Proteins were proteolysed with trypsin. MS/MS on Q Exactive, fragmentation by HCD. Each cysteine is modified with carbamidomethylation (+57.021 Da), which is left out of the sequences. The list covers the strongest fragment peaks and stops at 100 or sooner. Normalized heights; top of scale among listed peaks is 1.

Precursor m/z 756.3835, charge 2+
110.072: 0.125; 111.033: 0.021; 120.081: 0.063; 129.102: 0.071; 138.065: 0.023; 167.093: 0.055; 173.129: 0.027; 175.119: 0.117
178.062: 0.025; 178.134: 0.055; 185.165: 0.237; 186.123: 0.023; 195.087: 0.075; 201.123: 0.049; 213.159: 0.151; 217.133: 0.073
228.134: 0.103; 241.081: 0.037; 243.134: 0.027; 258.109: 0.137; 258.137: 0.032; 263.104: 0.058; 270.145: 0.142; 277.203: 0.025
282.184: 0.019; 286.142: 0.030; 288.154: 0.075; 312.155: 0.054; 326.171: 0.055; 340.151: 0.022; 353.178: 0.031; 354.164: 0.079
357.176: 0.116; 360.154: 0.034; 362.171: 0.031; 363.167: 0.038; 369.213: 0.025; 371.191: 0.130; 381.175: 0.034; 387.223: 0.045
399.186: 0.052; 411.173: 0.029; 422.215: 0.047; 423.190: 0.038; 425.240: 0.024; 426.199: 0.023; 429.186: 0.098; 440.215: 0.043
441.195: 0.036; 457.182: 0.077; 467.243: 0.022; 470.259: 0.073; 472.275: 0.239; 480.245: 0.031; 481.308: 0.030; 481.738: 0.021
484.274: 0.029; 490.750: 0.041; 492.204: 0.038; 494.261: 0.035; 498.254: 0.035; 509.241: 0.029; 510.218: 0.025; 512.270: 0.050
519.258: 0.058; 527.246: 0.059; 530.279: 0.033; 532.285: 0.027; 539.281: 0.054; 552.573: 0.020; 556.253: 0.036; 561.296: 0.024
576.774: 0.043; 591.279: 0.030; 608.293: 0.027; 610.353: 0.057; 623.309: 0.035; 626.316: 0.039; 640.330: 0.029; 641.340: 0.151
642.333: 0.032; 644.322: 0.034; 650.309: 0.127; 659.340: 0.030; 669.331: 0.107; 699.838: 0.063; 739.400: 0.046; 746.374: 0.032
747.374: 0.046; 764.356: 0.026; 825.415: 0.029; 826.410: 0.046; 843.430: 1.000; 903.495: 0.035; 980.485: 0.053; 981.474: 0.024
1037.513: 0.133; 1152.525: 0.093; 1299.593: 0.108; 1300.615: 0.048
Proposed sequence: IVFDGHPSQLNER (prob. 99%)
Mods: none
Formula: C66H102N20O21
Calculated mass: 1510.7528 Da
Mass error: -0.3 ppm
Bond coverage: 10 of 12
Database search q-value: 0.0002
Annotation:
* 843.430 = y(7)
* 185.165 = a(2)
* 213.159 = b(2)
* 641.340 = y(5)-H2O
* 1037.513 = y(9)
* 650.309 = y(11)^2+
* 110.072 = imm(H)
* 175.119 = y(1)
* 357.176 = int LNE
* 1299.593 = y(11)
* 669.331 = b(6)
* 228.134 = int LN
* 1152.525 = y(10)
* 457.182 = int FDGH
* 195.087 = int GH
* 699.838 = y(12)^2+
* 120.081 = imm(F)
* 263.104 = int FD
* 519.258 = y(9)^2+
* 326.171 = b(6)-H2O^2+
* 167.093 = int GH-CO
* 539.281 = b(10)-NH3^2+
* 980.485 = y(8)
* 422.215 = y(7)^2+
* 826.410 = y(7)-NH3
* 747.374 = prec-H2O^2+
* 576.774 = y(10)^2+
* 490.750 = y(8)^2+
* 746.374 = y(6)
* 642.333 = y(5)-NH3
* 362.171 = int VFD
* 659.340 = y(5)
* 825.415 = y(7)-H2O
* 532.285 = b(5)
* 981.474 = b(9)
* 481.738 = y(8)-H2O^2+